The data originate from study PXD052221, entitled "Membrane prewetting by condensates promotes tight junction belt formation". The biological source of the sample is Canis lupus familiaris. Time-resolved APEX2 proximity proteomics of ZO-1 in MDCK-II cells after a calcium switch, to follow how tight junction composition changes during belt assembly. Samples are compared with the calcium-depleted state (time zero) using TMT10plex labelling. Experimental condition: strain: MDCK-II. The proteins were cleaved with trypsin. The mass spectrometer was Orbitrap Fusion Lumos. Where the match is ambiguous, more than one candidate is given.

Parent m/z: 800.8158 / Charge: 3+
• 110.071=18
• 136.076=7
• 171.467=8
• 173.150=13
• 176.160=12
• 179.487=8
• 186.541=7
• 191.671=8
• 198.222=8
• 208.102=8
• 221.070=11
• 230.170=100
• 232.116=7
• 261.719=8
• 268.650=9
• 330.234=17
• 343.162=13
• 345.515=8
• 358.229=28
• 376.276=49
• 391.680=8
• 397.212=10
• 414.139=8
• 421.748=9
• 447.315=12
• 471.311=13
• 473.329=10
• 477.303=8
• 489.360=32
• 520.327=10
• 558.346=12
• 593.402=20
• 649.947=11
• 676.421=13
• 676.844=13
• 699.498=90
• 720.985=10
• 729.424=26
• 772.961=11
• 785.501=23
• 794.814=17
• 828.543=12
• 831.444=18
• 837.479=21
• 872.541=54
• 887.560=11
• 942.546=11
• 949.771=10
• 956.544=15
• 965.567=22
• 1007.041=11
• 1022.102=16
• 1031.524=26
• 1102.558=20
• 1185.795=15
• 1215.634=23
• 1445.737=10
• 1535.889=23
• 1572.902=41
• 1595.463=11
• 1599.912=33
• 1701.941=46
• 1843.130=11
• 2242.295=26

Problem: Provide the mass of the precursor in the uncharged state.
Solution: 2399.426 Da, where the mass equals 3 times (m/z − 1.00728).

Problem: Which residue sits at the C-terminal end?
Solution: K, that is, lysine.

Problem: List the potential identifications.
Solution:
1) [TMT6plex]-QLSSADEAALK[TMT6plex]EPIIK[TMT6plex] - 0.99

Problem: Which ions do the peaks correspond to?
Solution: whole tag at 230.170; a1 at 330.234; b1 at 358.229; y1 at 376.276; b2 at 471.311; y2 at 489.360; b3 at 558.346; y6++ at 593.402; y7++ at 649.947; y4 at 699.498; y9++ at 720.985; y10++ at 785.501; prec-H2O+++ at 794.814; y5 at 828.543; b6 at 831.444; b14++ at 956.544; y14++ at 965.567; y15++ at 1022.102; b8 at 1031.524; b9 at 1102.558; y6 at 1185.795; b10 at 1215.634; b11 at 1572.902; b12 at 1701.941

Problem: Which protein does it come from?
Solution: Methylcrotonoyl-CoA carboxylase beta chain, mitochondrial (MCCC2, A0A8C0M6Y4), residues 496 to 511.

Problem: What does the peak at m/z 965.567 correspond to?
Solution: m/z: 965.567 | Ion: y14++ | Description: the last 14 residues (SSADEAALKEPIIK), charge 2+

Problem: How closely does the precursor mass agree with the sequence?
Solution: A theoretical m/z of 800.8154 puts the error at +0.5 ppm.

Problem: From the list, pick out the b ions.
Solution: b1, b2, b3, b6, b8, b9, b10, b11, b12 and b14.